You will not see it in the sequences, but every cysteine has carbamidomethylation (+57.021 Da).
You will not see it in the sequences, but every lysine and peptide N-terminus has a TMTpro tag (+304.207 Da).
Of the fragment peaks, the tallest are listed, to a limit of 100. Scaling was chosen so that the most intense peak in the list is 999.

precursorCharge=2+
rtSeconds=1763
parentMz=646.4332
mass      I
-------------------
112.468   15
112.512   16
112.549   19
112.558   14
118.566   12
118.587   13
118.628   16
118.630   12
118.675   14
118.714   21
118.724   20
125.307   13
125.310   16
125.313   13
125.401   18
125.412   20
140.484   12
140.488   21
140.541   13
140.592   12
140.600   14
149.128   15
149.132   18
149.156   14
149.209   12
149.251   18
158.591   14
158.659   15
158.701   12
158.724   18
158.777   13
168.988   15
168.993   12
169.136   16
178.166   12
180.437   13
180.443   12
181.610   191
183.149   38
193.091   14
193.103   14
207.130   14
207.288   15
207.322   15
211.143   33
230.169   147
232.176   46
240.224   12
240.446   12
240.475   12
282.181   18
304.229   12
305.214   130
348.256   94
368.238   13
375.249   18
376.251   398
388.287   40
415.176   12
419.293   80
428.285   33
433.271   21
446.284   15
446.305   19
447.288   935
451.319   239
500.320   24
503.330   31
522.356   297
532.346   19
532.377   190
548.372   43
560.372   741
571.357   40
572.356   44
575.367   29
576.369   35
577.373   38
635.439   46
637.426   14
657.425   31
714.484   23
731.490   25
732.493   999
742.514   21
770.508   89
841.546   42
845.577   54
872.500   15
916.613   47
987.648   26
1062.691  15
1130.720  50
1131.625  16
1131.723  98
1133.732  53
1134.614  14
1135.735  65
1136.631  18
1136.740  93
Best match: AAIPIAK
Reliability: almost certain
PTMs: only the fixed ones
Molecular formula: C48[13C]14H108N10[15N]4O14
Calculated monoisotopic mass: 1290.8521 Da
Mass error: -0.2 ppm
Matched intensity: 69%
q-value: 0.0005
Protein match: Kelch-like protein 24 (KLHL24, Q6TFL4)
Position in protein: 486-492
Neutral mass: 1290.852 Da
Order not shown by the fragments: none
Assignments: 732.493: y(4), 447.288: b(2), 560.372: b(3), 376.251: b(1), 522.356: y(2), 451.319: y(1), 532.377: a(3), 305.214: cleaved tag, 348.256: a(1), 770.508: b(5), 419.293: a(2), 845.577: y(5), 916.613: y(6), 635.439: y(3), 841.546: b(6), 183.149: IP-CO internal, 211.143: IP internal, 657.425: b(4), 714.484: y(4)-H2O, 742.514: a(5), 282.181: AIP internal, 637.426: parent-H2O(2+)

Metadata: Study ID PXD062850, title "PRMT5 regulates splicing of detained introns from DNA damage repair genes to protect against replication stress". The material is from Homo sapiens. Recorded for this sample: material: Merkel cell carcinoma cells. Protease for the digest: trypsin. Which instrument and fragmentation? Orbitrap Eclipse and HCD.